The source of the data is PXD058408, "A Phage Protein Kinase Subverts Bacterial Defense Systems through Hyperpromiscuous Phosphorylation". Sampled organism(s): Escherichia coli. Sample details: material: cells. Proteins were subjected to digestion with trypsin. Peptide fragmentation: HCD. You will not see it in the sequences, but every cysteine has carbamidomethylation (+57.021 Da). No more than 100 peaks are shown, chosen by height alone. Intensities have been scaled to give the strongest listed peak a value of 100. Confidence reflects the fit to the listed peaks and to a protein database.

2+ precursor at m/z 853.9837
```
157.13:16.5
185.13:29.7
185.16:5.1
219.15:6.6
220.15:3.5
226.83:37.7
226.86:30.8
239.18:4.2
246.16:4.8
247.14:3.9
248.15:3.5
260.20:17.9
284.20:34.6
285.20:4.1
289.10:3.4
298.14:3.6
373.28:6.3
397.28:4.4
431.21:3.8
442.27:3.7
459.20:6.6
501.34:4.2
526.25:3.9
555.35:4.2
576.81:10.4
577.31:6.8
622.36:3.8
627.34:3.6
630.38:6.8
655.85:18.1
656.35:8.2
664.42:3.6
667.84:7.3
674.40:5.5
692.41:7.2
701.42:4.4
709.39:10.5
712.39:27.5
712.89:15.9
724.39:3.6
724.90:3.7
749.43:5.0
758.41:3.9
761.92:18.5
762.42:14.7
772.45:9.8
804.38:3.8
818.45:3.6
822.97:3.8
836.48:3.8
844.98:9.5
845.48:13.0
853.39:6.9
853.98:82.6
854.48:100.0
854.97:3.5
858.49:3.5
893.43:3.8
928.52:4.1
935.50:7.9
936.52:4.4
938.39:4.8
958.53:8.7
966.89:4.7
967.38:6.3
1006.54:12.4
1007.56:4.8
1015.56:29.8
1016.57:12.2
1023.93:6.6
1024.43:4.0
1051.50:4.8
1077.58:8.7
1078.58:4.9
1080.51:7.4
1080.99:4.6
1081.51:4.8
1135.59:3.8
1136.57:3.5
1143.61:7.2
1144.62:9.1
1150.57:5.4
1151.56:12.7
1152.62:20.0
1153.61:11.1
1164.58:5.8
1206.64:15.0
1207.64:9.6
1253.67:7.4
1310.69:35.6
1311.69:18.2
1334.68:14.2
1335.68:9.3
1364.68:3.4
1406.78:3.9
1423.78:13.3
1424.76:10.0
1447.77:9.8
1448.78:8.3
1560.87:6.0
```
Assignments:
ion	m/z
y2	260.20
y3	373.28
y4	501.34
y5	630.38
y6	701.42
y7	772.45
y8	958.53
y9	1015.56
y10	1152.62
y10++	576.81
y11	1253.67
y11++	627.34
y12	1310.69
y12++	655.85
y13	1423.78
y13++	712.39
y14++	761.92
y15++	818.45
b2	185.13
b3	284.20
b4	397.28
b6	555.35
b7	692.41
b8	749.43
b9	935.50
b10	1006.54
b11	1077.58
b12	1206.64
b13	1334.68
b13++	667.84
b14	1447.77
b14++	724.39
b15	1560.87
y10-NH3	1135.59
b7-H2O	674.40
a2	157.13
a7	664.42
precursor-H2O++	844.98
precursor-NH3++	845.48
precursor++	853.98
b3 iso1	285.20
y10++ iso1	577.31
y12++ iso1	656.35
y13++ iso1	712.89
b14++ iso1	724.90
y14++ iso1	762.42
precursor++ iso1	854.48
y9 iso1	1016.57
b12 iso1	1207.64
y12 iso1	1311.69
b13 iso1	1335.68
b14 iso1	1448.78
Proposed peptide: AIVIGTHGWAAEQLLK
Assignment confidence: very strong, 99%
Other candidates: none
Modified residues: none
Monoisotopic mass: 1705.9515 Da
Error: +0.8 ppm
Bonds covered: 15 of 15
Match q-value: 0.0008
From protein: PTS system mannose-specific EIIAB component (manX, P69799)
Organism: Escherichia coli
Observed mass: 1705.953 Da
Specificity: one end was not made by the enzyme
Residues whose order the peaks leave open: none